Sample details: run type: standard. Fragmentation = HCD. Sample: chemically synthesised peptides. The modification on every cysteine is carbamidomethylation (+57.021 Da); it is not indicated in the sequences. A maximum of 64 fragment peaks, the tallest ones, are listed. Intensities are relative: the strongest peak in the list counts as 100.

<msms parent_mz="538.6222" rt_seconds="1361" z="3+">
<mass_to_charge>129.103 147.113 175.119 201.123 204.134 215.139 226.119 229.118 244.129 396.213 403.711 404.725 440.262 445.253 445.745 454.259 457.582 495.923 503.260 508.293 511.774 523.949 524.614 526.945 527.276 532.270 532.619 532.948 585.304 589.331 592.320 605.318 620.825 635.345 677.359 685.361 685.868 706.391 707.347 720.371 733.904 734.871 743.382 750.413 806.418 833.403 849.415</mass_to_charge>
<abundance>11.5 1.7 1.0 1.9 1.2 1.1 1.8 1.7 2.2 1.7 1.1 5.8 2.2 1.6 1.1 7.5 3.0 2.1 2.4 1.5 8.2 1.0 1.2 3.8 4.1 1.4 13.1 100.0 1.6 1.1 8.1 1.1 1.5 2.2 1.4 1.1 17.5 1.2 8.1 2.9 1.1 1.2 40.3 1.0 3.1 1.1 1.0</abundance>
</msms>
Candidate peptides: {"KDTGRLHVDFAQAR": 0.99}
Formula: C69H112N24O21; Calculated mass: 1612.8434 Da; Mass error: +0.9 ppm; Order not fixed by the main ion series: G4-H7, Q12-A13
Peak assignments:
175.119: y1
226.119: b2-H2O
244.129: b2
396.213: b7-NH3++
403.711: y7++
404.725: b7++
445.253: y4
445.745: b8-NH3++
454.259: b8++
457.582: y12+++
495.923: y13+++
503.260: b9-NH3++
511.774: b9++
532.619: precursor-H2O+++
532.948: precursor-NH3+++
585.304: b10++
592.320: y5
620.825: b11++
635.345: y11++
677.359: y12-NH3++
685.868: y12++
707.347: y6
720.371: b13++
734.871: y13-NH3++
743.382: y13++
806.418: y7